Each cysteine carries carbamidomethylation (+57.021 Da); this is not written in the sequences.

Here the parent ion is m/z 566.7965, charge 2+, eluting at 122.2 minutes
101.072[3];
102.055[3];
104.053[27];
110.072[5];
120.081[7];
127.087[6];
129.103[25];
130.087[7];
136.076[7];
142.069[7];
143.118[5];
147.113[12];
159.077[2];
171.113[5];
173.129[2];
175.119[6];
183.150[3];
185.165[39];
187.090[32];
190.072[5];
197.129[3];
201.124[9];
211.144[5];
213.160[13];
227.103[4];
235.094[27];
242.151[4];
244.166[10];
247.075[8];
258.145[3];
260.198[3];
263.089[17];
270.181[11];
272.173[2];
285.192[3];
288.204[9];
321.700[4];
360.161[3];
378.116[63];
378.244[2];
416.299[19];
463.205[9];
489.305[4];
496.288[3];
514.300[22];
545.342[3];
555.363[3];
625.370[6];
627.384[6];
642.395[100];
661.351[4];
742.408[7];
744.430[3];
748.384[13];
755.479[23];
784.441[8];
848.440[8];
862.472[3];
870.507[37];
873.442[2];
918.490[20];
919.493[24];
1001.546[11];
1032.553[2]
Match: MMDIPEIRK (very high)
Modifications: none; Calculated monoisotopic mass: 1131.5780 Da; Cleavages seen: 7 of 8; Protein: Protein CMSS1 (CMSS1, Q9BQ75); Taxon: Homo sapiens
Fragment annotation: 147.11 [y1], 416.30 [y3], 545.34 [y4], 642.40 [y5], 321.70 [y5++], 755.48 [y6], 378.24 [y6++], 870.51 [y7], 1001.55 [y8], 263.09 [b2], 378.12 [b3], 129.10 [y1-H2O], 130.09 [y1-NH3], 625.37 [y5-NH3], 235.09 [a2], 183.15 [IP-CO internal], 211.14 [IP internal], 227.10 [PE internal], 247.08 [MD internal], 360.16 [MDI internal], 496.29 [PEIR internal], 102.06 [imm E], 104.05 [imm M]

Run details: The sample was taken from Homo sapiens. The sample: material: cell line; strain: PEO1. The digesting enzyme was trypsin. Dissociation method: HCD.